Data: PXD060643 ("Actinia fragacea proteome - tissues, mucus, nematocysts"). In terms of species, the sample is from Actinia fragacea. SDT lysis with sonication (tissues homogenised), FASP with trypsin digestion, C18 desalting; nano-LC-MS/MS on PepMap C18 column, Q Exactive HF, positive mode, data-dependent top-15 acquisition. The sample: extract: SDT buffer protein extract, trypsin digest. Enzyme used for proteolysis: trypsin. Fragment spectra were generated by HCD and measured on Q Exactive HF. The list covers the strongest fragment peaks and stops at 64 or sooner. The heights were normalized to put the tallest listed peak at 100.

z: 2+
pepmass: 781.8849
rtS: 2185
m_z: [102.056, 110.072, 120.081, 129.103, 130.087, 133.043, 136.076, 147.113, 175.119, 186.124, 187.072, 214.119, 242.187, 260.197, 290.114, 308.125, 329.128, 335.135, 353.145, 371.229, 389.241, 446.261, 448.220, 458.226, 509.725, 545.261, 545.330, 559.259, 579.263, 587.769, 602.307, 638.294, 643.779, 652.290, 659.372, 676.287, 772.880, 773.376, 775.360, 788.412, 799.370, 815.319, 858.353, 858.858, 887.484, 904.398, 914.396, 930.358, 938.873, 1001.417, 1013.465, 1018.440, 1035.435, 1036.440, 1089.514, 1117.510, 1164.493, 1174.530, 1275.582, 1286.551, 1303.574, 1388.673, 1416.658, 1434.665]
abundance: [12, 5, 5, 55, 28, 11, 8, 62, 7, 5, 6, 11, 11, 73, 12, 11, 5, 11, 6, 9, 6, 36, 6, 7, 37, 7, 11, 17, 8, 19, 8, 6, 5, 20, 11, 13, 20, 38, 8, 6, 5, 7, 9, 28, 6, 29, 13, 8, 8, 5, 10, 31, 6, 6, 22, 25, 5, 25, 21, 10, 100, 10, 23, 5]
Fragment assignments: 102.056 = E immonium, 120.081 = F immonium, 129.103 = y1-H2O, 130.087 = y1-NH3, 133.043 = a1, 147.113 = y1, 186.124 = NV-CO internal, 187.072 = GE internal, 214.119 = NV internal, 242.187 = y2-H2O, 260.197 = y2, 371.229 = y3-H2O, 389.241 = y3, 446.261 = y4, 509.725 = b8++, 545.330 = y5, 559.259 = b9++, 587.769 = b10++, 643.779 = b11-NH3++, 652.290 = b11++, 659.372 = y6, 676.287 = b5, 772.880 = p-H2O++, 773.376 = p-NH3++, 775.360 = b6, 788.412 = y7, 887.484 = y8, 904.398 = b7, 1001.417 = b8-NH3, 1018.440 = b8, 1089.514 = a9, 1117.510 = b9, 1174.530 = b10, 1275.582 = a11, 1286.551 = b11-NH3, 1303.574 = b11, 1416.658 = b12
Possible sequences:
  C[Carbamidomethyl]PFRDVENVGELK, firm
PTMs: carbamidomethylation on C1 | Theoretical neutral mass: 1561.7559 Da | Matched intensity: 79% | Bond coverage: 8 of 12 | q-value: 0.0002 | Precursor neutral mass: 1561.755 Da